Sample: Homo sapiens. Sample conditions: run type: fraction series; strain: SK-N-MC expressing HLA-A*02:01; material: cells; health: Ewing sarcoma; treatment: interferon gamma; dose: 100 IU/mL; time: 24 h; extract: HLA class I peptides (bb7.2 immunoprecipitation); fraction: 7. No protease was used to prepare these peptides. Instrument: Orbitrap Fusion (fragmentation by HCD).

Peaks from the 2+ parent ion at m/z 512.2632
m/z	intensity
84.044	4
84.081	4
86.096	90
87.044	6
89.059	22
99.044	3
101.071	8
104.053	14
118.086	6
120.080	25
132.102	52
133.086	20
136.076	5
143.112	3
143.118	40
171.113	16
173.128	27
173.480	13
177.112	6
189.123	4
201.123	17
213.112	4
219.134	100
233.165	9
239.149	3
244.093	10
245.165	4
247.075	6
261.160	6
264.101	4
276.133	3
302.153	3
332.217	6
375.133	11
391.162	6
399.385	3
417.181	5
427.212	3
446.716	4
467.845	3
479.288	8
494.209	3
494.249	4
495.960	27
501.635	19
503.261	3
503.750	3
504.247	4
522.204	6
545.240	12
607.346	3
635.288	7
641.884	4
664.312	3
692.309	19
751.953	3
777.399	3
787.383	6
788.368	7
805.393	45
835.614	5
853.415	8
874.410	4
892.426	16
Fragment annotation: 84.044 -> imm(Q-NH3), 86.096 -> imm(L/I), 101.071 -> imm(Q), 104.053 -> imm(M), 120.080 -> imm(F), 132.102 -> y(1), 143.118 -> a(2), 171.113 -> b(2), 201.123 -> y(2)-H2O, 219.134 -> y(2), 233.165 -> FI-CO internal, 244.093 -> DQ internal, 247.075 -> MD internal, 261.160 -> FI internal, 276.133 -> QF internal, 302.153 -> b(3), 332.217 -> y(3), 375.133 -> MDQ internal, 391.162 -> DQF internal, 417.181 -> b(4), 479.288 -> y(4), 503.261 -> p-H2O(2+), 503.750 -> p-NH3(2+), 504.247 -> DQFI internal, 522.204 -> MDQF internal, 545.240 -> b(5), 607.346 -> y(5), 664.312 -> a(6), 692.309 -> b(6), 777.399 -> a(7), 787.383 -> b(7)-H2O, 788.368 -> b(7)-NH3, 805.393 -> b(7), 853.415 -> y(7), 874.410 -> b(8)-H2O, 892.426 -> b(8)
Peptide matches:
1) GIMDQFISL (0.99)
Modifications: none
Formula: C46H74N10O14S
Calculated mass: 1022.5107 Da
Protein match: Galactokinase (GALK1, P51570)
Taxon: Homo sapiens
Neutral mass: 1022.512 Da